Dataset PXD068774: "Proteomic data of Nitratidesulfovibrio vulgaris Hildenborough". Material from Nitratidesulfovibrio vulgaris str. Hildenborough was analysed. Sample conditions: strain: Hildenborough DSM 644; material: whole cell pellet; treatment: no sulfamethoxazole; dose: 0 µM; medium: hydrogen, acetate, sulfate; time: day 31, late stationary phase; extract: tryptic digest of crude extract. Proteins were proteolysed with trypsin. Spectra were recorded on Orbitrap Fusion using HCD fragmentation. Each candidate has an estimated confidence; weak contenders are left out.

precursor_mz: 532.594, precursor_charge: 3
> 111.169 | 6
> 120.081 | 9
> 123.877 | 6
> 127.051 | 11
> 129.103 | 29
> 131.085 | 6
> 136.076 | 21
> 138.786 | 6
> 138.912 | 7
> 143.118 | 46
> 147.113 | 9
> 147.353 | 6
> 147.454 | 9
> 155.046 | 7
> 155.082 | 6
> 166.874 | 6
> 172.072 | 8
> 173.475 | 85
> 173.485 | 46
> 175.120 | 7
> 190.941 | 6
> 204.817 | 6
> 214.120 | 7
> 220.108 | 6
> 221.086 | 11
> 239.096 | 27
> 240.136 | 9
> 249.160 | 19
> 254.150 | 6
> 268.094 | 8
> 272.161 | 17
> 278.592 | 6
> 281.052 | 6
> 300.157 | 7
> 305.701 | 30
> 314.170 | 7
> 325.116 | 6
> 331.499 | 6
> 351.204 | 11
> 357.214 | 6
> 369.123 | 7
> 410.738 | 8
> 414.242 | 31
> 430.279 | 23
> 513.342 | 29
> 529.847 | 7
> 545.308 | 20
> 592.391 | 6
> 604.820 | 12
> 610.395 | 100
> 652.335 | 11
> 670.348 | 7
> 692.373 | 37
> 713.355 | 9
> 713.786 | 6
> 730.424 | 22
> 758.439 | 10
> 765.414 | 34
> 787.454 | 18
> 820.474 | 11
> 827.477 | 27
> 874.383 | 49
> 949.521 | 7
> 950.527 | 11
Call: GNDTGTTEKFDAIAR
Conf.: probable, 90%
Modified residues: none; Explained intensity: 14%; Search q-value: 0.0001; Source protein: Chemoreceptor protein A (dcrA, P35841); Position in protein: 64-78; Order not fixed by the main ion series: G1-N2, D3-T4, G5-T7, A12-A14
Peak annotations:
120.081  immonium F
155.046  b(2)-17
172.072  b(2)
175.120  y(1)
410.738  y(7)^2+
430.279  y(4)
545.308  y(5)
604.820  y(11)^2+
692.373  y(6)
820.474  y(7)
949.521  y(8)